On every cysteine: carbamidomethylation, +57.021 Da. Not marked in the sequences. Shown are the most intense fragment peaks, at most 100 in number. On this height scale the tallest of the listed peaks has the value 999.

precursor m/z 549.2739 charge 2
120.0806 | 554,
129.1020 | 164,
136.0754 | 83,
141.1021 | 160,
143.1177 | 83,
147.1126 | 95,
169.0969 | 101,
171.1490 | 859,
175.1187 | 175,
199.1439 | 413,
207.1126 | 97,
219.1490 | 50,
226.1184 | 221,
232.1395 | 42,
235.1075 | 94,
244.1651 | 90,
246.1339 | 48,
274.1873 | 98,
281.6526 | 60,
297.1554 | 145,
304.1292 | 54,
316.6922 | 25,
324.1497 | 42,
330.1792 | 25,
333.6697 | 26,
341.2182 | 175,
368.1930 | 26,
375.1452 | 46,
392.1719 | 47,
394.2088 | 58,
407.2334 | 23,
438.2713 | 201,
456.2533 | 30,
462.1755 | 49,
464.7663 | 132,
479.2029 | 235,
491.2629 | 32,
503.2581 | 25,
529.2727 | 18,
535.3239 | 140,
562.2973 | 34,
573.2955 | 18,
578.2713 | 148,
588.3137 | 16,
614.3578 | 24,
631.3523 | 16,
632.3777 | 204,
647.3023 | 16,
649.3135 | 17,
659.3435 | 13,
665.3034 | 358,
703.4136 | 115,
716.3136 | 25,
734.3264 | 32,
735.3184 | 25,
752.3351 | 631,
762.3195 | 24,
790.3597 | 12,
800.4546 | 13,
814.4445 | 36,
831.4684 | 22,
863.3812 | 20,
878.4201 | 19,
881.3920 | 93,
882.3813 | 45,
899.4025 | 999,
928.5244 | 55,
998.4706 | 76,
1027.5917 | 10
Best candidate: VVFSSVSCGR
Match probability: 0.99
Could also be: nothing close
Theoretical neutral mass: 1096.5335 Da | Precursor mass error: -0.3 ppm | Cleavages seen: 9 of 9 | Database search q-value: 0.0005 | Protein's organism: Homo sapiens | Stretches of unproven order: none
Assignments: 120.08 imm. F, 171.15 a2, 175.12 y1, 199.14 b2, 207.11 int. FS-CO, 232.14 y2, 235.11 int. FS, 324.15 y6-H2O^2, 375.15 y3-NH3, 392.17 y3, 462.18 y4-NH3, 479.20 y4, 578.27 y5, 665.30 y6, 734.33 y7-H2O, 752.34 y7, 881.39 y8-H2O, 882.38 y8-NH3, 899.40 y8, 998.47 y9

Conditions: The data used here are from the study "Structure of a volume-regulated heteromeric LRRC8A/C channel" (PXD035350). Organisms in this study: Homo sapiens and Mus musculus. Peptides were generated by digestion with trypsin. Which instrument? Orbitrap Exploris 480.